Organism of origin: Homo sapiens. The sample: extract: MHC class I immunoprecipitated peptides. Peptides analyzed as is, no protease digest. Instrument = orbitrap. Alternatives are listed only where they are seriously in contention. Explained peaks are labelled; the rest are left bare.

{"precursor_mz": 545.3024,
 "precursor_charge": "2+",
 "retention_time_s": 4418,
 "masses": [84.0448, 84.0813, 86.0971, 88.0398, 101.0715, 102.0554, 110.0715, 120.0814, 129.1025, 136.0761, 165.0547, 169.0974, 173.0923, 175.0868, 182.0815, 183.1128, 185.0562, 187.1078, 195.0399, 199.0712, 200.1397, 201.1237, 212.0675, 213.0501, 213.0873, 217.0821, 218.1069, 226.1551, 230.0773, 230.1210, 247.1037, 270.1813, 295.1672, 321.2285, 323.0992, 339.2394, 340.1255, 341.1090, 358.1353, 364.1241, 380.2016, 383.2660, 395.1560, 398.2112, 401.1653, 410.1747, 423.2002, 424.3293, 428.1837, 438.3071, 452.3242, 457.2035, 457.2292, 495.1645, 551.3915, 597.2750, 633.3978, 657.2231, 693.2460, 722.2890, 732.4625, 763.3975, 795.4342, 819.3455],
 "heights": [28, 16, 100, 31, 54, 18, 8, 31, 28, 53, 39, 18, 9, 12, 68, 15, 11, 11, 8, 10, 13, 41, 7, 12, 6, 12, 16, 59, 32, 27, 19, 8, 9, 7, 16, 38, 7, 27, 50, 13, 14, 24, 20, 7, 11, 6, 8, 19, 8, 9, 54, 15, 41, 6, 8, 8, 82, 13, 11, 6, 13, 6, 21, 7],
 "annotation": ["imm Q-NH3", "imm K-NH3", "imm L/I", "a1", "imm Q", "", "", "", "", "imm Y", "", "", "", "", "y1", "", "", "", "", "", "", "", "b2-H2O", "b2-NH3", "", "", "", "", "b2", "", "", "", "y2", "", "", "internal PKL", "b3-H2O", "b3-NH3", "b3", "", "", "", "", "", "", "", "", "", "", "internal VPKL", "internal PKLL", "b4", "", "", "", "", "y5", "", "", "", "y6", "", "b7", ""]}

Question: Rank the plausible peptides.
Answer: DNQVPKLLY
Probability: 99%
Competing matches: -

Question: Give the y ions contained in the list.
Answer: y1, y2, y5 and y6.